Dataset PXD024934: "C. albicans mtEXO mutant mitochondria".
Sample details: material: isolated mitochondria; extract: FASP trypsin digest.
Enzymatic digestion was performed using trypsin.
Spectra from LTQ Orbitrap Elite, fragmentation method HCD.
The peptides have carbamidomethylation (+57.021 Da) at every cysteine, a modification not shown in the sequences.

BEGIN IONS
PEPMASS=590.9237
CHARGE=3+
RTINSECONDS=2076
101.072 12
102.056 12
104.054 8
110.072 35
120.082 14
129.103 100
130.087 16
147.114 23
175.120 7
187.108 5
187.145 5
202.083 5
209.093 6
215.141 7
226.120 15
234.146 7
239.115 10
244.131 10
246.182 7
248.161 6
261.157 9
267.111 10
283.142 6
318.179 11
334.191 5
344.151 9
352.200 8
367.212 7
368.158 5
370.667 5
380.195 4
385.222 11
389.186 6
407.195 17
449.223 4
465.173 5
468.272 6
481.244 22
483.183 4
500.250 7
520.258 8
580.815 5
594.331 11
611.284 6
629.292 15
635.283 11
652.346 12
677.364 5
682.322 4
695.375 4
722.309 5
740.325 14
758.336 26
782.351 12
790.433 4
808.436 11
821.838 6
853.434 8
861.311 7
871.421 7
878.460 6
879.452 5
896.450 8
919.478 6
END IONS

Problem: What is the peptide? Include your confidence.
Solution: KDDEEEDKFDAMGNK (prob. 0.99)

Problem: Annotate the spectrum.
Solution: immonium E = 102.056 | immonium M = 104.054 | immonium F = 120.082 | y1-H2O = 129.103 | y1-NH3 = 130.087 | y1 = 147.114 | b2-H2O = 226.120 | b2 = 244.131 | y2 = 261.157 | y3 = 318.179 | y4 = 449.223 | y5 = 520.258 | y6 = 635.283 | y7 = 782.351 | y14++ = 821.838 | b7 = 861.311
Another precursor seems to contribute: LTHEITSNIEEDHTK, charge 3, m/z 589.63; its peaks: b2 = 215.141 | y2 = 248.161 | b3 = 352.200 | y3 = 385.222 | b4 = 481.244 | y4 = 500.250 | b5 = 594.331 | y5 = 629.292 | b6 = 695.375 | y6 = 758.336 | y7 = 871.421 | b8 = 896.450